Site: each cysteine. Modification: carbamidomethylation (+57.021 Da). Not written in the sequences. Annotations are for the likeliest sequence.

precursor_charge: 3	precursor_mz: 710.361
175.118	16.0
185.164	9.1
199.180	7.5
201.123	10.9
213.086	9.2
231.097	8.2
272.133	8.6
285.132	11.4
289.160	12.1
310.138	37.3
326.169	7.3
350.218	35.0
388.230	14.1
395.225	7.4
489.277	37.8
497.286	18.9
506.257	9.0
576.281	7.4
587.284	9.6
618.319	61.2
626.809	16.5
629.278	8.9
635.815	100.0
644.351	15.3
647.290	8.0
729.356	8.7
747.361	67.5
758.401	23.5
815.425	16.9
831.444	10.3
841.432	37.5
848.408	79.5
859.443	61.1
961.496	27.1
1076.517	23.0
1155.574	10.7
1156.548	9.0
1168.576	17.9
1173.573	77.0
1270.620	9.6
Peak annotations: {"y(1) +R": 175.12, "y(2) +N": 289.16, "y(3) +V": 388.23, "y(4) +T": 489.28, "y(5) +E": 618.32, "y(6) +E": 747.36, "y(7) +T": 848.41, "y(8) +L": 961.50, "y(9) +D": 1076.52, "y(10) +P": 1173.57, "y(10) 2+": 587.28, "y(11) +P": 1270.62, "y(11) 2+": 635.82, "b(3) +IVH": 350.22, "b(4) +F": 497.29, "b(5) +F": 644.35, "b(6) +N": 758.40, "b(7) +T": 859.44, "b(10) +PPD": 1168.58, "y(2)-NH3": 272.13, "y(6)-H2O": 729.36, "y(10)-NH3": 1156.55, "y(11)-H2O 2+": 626.81, "b(7)-H2O": 841.43, "b(10)-NH3 2+": 576.28, "a(2)": 185.16, "a(7)": 831.44, "internal-TV": 201.12, "internal-PD": 213.09, "internal-TE": 231.10, "internal-HF": 285.13, "internal-PPD": 310.14, "internal-PDL": 326.17}
Top hit: IVHFFNTPPDLTEETVNR (99%)
Formula: C96H145N25O30
Matched intensity: 93%
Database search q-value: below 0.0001
Neutral mass: 2128.061 Da

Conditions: Organism of origin: Nasonia vitripennis. Enzyme used for proteolysis: trypsin. The instrument was Q Exactive HF.